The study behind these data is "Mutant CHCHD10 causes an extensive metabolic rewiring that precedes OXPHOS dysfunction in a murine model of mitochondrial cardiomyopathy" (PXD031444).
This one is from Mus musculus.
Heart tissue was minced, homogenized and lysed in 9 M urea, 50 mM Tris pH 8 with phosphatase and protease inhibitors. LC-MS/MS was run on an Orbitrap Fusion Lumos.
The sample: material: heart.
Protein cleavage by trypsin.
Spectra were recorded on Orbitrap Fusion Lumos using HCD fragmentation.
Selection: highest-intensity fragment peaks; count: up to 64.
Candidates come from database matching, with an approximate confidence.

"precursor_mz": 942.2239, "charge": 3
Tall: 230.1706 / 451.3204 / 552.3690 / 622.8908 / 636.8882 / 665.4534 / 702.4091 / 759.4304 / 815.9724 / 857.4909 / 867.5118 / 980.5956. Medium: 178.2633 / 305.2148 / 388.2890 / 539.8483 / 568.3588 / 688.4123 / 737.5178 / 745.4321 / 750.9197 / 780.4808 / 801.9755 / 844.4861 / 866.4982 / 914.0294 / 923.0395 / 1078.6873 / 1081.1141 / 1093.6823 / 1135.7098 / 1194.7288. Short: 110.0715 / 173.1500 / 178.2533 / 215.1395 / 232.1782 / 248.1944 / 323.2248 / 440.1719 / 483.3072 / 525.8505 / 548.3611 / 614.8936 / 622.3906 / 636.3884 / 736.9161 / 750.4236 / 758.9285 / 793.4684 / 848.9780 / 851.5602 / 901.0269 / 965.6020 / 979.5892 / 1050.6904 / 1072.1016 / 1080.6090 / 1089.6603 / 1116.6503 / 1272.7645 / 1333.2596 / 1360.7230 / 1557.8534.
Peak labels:
y1 +K[TMTpro]	451.3204
y2 +T	552.3690
y3 +I	665.4534
y4 +D	780.4808
y5 +S	867.5118
y6 +L	980.5956
y7 +L	1093.6823
y8 +T	1194.7288
b1 +[TMTpro]-K[TMTpro]	737.5178
b2 +N	851.5602
b4 +GG	965.6020
b4^2	483.3072
b5 +L	1078.6873
b5^2	539.8483
b6 +G	1135.7098
b6^2	568.3588
b7 +H	1272.7645
b7^2	636.8882
b8^2 +M	702.4091
b9^2 +N	759.4304
b10^2 +I	815.9724
b11^2 +T	866.4982
b12^2 +L	923.0395
b13^2 +L	979.5892
b15^2 +SD	1080.6090
b9-18^2	750.4236
b9-17^2	750.9197
b11-18^2	857.4909
b12-18^2	914.0294
b15-17^2	1072.1016
a5	1050.6904
int. IT	215.1395
int. GHMN	440.1719
imm. H	110.0715
whole tag	305.2148
b15^2 M+1	1081.1141
Ranked matches:
  [TMTpro]-K[TMTpro]NGGLGHMNITLLSDITK[TMTpro]	99%
Modified residues: a TMTpro tag on the N-terminus, a TMTpro tag on K1 and a TMTpro tag on K18 | Monoisotopic mass: 2823.6462 Da | Precursor mass error: +1.3 ppm | Backbone bonds with an ion: 16 of 17 | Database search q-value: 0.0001 | Protein: Thioredoxin-dependent peroxide reductase, mitochondrial (Prdx3, P20108) | Location: 150-167 | Taxon: Mus musculus | Observed mass: 2823.650 Da | Stretches of unproven order: none